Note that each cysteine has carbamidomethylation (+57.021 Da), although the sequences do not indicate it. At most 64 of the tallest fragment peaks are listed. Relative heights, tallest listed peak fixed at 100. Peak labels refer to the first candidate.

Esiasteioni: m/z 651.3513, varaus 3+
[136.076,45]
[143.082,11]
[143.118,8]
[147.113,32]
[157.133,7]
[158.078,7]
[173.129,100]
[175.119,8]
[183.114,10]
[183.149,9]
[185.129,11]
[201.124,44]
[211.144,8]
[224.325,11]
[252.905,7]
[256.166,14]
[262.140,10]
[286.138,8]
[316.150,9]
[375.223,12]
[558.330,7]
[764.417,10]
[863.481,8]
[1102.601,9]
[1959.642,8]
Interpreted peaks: 147.11 [y1], 262.14 [y2], 375.22 [y3], 764.42 [y6], 863.48 [y7], 143.08 [b2], 256.17 [b3], 286.14 [AVD internal], 136.08 [imm. Y]
Peptide call: AALAVDYVGAGTVEFILDK (confidence 90%)
Mods: none
Elemental formula: C90H142N20O28
Monoisotopic mass: 1951.0302 Da
Mass error: +0.9 ppm
From protein: Uncharacterized protein (SMACR_01282, A0A8S8ZXI4)
Location: 312-330
Measured neutral mass: 1951.032 Da
Residues whose order the peaks leave open: A4-T12, E14-I16

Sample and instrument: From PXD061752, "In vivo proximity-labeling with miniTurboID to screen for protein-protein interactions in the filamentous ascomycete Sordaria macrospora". The sample was sourced from Sordaria macrospora. Sample conditions: material: mycelium, biotin affinity-enriched proteins; medium: Biomalt maize medium. The digesting enzyme was trypsin. The instrument in this experiment was Q Exactive HF. Fragment peaks have been charge-reduced to 1+ wherever their charge could be determined.